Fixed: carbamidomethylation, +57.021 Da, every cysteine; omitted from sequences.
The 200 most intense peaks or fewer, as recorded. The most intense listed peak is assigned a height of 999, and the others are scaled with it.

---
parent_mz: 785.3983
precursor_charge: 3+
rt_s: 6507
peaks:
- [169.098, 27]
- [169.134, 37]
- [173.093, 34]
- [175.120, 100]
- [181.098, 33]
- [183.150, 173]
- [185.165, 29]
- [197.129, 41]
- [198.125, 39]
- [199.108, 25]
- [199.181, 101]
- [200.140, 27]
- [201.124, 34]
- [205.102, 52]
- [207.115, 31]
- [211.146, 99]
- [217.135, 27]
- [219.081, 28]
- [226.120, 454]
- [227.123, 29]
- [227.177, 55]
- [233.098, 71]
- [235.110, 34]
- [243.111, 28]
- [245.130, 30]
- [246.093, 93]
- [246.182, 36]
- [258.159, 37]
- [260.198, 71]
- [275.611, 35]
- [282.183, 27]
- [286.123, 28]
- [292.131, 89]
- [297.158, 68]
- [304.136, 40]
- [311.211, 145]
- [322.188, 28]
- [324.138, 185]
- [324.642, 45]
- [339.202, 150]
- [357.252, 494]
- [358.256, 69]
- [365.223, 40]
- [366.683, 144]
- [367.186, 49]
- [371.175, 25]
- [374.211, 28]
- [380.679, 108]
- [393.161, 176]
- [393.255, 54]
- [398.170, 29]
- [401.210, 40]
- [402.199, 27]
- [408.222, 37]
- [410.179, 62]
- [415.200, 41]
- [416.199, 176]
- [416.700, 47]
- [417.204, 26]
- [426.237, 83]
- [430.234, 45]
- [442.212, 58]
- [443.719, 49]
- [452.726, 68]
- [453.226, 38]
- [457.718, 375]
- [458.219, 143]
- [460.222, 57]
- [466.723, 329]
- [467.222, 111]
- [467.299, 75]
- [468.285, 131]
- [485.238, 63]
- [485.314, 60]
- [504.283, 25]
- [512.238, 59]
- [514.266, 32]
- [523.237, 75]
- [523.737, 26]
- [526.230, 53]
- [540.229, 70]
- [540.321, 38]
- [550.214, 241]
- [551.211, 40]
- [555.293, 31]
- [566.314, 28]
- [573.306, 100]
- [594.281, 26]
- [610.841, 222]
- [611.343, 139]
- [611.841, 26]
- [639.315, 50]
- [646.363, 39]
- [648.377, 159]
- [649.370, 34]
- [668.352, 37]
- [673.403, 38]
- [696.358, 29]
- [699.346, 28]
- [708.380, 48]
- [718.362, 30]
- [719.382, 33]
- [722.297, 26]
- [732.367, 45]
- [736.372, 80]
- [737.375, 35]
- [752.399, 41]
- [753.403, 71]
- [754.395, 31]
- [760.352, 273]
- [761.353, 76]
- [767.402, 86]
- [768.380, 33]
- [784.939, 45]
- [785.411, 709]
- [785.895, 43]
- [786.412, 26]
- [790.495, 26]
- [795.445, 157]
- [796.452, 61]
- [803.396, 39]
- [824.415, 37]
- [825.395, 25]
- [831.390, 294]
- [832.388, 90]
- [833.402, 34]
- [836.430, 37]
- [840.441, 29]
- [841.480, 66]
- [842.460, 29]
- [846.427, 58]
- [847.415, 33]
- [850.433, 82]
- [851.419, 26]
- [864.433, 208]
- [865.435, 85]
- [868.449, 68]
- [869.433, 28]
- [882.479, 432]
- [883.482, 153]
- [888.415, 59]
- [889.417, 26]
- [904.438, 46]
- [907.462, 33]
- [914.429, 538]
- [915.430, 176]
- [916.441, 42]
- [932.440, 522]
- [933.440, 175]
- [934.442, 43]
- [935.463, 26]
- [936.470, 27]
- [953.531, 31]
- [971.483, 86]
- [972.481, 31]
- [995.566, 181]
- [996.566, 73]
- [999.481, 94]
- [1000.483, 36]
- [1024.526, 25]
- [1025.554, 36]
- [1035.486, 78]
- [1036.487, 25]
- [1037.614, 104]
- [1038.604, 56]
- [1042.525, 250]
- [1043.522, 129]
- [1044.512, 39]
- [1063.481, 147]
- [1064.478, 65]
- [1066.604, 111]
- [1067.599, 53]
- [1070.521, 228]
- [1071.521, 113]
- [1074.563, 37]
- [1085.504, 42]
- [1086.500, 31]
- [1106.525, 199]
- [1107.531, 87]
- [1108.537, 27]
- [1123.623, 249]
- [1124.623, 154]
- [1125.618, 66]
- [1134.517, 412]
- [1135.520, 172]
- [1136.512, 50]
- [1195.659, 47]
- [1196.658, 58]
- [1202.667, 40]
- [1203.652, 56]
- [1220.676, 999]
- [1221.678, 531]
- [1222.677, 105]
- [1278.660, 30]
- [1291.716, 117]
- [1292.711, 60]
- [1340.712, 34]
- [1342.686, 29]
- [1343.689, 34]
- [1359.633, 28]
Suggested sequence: M[+15.9949]RDMPIATMAPGALSFYQPLK
Chance of being right: 0.55
Not ruled out: MRDM[+15.9949]PIATMAPGALSFYQPLK 0.40
Localization is not certain.
Marked peaks for the leading candidate:
AP internal: 169.098
AT internal: 173.093
PI-CO internal: 183.150
QP-CO internal: 198.125
LS internal: 201.124
TM-CO internal: 205.102
SF-CO internal: 207.115
PI internal: 211.146
QP internal: 226.120
QP internal 13C: 227.123
TM internal: 233.098
SF internal: 235.110
y(2): 260.198
b(4) 2+: 275.611
PIA internal: 282.183
ATM-H2O internal: 286.123
YQ internal: 292.131
APGA internal: 297.158
ATM internal: 304.136
b(5) 2+: 324.138
b(5) 2+ 13C: 324.642
QPL internal: 339.202
y(3): 357.252
y(3) 13C: 358.256
b(6) 2+: 380.679
b(7) 2+: 416.199
b(7) 2+ 13C: 416.700
b(7) 2+ 13C2: 417.204
PGALS internal: 426.237
b(8)-H2O 2+: 457.718
b(8)-H2O 2+ 13C: 458.219
b(8) 2+: 466.723
b(8) 2+ 13C: 467.222
y(4)-H2O: 467.299
y(4)-NH3: 468.285
y(4): 485.314
b(9)-H2O 2+: 523.237
b(9)-H2O 2+ 13C: 523.737
SFYQ internal: 526.230
b(4): 550.214
PGALSF internal: 573.306
y(11) 2+: 610.841
y(11) 2+ 13C: 611.343
y(11) 2+ 13C2: 611.841
y(12) 2+: 646.363
y(5): 648.377
b(6)-CH4SO: 696.358
y(14)-H2O 2+: 753.403
b(6): 760.352
b(6) 13C: 761.353
y(6): 795.445
y(6) 13C: 796.452
a(7): 803.396
b(7): 831.390
b(7) 13C: 832.388
y(7): 882.479
y(7) 13C: 883.482
b(8)-H2O: 914.429
b(8)-H2O 13C: 915.430
b(8)-H2O 13C2: 916.441
b(8): 932.440
b(8) 13C: 933.440
b(8) 13C2: 934.442
y(8): 995.566
y(8) 13C: 996.566
b(18) 2+: 999.481
a(9): 1035.486
a(9) 13C: 1036.487
b(9): 1063.481
b(9) 13C: 1064.478
y(9): 1066.604
y(9) 13C: 1067.599
b(10)-CH4SO: 1070.521
b(10)-CH4SO 13C: 1071.521
a(10): 1106.525
a(10) 13C: 1107.531
a(10) 13C2: 1108.537
y(10): 1123.623
y(10) 13C: 1124.623
y(10) 13C2: 1125.618
b(10): 1134.517
b(10) 13C: 1135.520
y(11)-H2O: 1202.667
y(11)-NH3: 1203.652
y(11): 1220.676
y(11) 13C: 1221.678
y(11) 13C2: 1222.677
y(12): 1291.716
y(12) 13C: 1292.711
b(13): 1359.633

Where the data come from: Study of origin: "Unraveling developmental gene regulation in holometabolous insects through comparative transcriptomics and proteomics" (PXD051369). Material from Bombyx mori was analysed. Recorded for this sample: material: whole animal; time: egg, freshly laid (white); stage: egg. Protease for the digest: trypsin. Fragmentation by HCD; spectra measured on Orbitrap Exploris 480.